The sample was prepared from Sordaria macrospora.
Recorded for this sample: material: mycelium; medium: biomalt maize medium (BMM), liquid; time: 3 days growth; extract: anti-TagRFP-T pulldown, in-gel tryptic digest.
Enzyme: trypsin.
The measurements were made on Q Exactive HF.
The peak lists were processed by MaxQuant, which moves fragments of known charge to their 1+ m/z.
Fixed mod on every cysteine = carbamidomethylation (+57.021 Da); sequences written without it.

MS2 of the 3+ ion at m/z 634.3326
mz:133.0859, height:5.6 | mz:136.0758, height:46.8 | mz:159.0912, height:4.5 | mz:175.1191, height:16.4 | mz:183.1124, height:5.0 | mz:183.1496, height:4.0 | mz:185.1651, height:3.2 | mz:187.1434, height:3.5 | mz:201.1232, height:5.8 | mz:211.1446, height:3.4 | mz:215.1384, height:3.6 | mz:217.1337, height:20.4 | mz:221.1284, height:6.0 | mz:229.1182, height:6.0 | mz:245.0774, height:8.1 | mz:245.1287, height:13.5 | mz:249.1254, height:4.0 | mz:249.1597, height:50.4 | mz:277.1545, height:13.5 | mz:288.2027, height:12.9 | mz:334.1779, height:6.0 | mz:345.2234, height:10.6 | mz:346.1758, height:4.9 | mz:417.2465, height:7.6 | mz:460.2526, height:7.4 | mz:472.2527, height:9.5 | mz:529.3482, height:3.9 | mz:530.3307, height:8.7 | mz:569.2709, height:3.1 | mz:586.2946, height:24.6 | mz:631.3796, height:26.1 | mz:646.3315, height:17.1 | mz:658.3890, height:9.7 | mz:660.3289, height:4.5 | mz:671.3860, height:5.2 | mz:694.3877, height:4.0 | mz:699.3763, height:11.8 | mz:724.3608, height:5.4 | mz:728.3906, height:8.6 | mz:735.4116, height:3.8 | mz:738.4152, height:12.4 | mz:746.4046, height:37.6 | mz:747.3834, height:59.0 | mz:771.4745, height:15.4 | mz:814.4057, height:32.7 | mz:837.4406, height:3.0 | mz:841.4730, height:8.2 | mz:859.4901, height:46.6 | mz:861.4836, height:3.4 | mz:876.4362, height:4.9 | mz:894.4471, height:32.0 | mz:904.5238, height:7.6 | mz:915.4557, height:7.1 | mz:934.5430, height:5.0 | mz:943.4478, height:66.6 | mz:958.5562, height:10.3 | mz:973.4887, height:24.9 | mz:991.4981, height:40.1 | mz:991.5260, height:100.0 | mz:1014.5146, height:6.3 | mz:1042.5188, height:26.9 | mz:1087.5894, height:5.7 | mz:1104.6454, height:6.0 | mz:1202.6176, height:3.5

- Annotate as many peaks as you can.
  175.1191 is y_1+, 288.2027 is y_2+, 417.2465 is y_3+, 472.2527 is b_4+, 530.3307 is y_4+, 569.2709 is b_5-NH3+, 586.2946 is b_5+, 631.3796 is y_5+, 671.3860 is a_6+, 699.3763 is b_6+, 728.3906 is y_6-H2O+, 746.4046 is y_6+, 814.4057 is b_7+, 841.4730 is y_7-H2O+, 859.4901 is y_7+, 915.4557 is a_8+, 943.4478 is b_8+, 958.5562 is y_8+, 1042.5188 is b_9+, 1087.5894 is y_9+, 1202.6176 is y_10+

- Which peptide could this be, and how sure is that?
  RSLDNLDEVLDTLELR - probable

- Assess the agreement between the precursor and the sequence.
  Calculated m/z: 634.3373; error: -7.5 ppm.

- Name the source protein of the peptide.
  ABC transporter domain-containing protein (SMACR_02792, A0A8S8ZVH1), residues 97 to 112.